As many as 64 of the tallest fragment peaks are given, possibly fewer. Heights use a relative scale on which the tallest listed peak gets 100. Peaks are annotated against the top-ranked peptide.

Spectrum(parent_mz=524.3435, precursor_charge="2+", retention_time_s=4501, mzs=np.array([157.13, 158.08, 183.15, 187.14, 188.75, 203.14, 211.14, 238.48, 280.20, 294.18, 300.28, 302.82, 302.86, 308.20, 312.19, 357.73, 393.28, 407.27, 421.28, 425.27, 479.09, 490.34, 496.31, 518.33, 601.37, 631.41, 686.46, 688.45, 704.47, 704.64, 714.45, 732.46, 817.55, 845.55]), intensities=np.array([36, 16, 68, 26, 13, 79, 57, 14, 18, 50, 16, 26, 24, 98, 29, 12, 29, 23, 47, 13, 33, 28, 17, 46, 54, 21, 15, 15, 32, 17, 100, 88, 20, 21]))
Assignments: 714.45 b7-H2O, 308.20 b3, 732.46 b7, 203.14 y2, 183.15 a2, 211.14 b2, 294.18 int PLT-H2O, 421.28 b4, 518.33 b5, 704.47 a7, 393.28 a4, 312.19 int PLT, 490.34 a5, 845.55 b8, 631.41 b6, 817.55 a8, 280.20 a3, 496.31 int PLTLA
Top candidate: LPPLPLTLAL (prob. 99%)
Elemental formula: C52H90N10O12
Monoisotopic mass: 1046.6740 Da
Precursor error: -1.5 ppm
Share of listed intensity explained: 71%
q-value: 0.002
Species: Homo sapiens
Measured neutral mass: 1046.672 Da

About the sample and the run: The biological source of the sample is Homo sapiens. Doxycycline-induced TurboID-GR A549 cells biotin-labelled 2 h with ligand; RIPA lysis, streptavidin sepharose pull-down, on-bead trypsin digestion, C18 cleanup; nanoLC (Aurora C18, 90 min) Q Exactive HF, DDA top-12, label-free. Sample conditions: strain: A549; material: cells; extract: streptavidin pull-down of biotinylated proteins. Proteolytic enzyme: trypsin. Instrument = Q Exactive HF; fragmentation = HCD.